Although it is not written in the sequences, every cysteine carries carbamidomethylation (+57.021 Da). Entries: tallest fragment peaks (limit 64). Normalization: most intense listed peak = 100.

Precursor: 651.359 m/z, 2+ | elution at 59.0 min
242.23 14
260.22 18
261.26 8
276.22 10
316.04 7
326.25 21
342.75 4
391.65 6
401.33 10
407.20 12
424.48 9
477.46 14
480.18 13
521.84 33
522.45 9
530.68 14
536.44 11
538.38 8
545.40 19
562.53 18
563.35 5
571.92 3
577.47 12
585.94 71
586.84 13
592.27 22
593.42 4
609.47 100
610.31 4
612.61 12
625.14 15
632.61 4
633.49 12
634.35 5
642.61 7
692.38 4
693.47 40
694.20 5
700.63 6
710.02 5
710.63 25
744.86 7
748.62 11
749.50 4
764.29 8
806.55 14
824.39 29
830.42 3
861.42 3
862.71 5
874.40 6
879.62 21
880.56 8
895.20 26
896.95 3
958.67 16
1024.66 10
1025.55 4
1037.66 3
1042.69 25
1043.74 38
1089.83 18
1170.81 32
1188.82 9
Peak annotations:
242.23  y2-18
260.22  y2
407.20  y3
538.38  b5
592.27  y5
593.42  y5 M+1
609.47  b6
610.31  b6 M+1
642.61  p-18^2
692.38  b7-18
693.47  y6
710.63  b7
806.55  b8-18
824.39  b8
861.42  y8-18
879.62  y8
880.56  y8 M+1
1024.66  b10-18
1042.69  b10
1089.83  y10
1170.81  b11
1188.82  y11
ID: LVPLDATNAFQL - 99%
Elemental formula: C60H96N14O18
Monoisotopic mass: 1300.7027 Da
Cleavages seen: 10 of 11
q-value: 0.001
Peptide ends: one end was not made by the enzyme
Residues whose order the peaks leave open: P3-L4

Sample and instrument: The material is from Acanthamoeba castellanii. Experimental condition: strain: ATCC 30010; material: extracellular vesicles from culture supernatant; medium: PYG medium (proteose peptone yeast extract glucose); extract: exosome-like vesicle protein, trypsin digest, desalted. Digestion enzyme: trypsin. Precursors were fragmented using CID; instrument: LTQ Orbitrap. The fragment scans are low resolution (about ±0.5 m/z).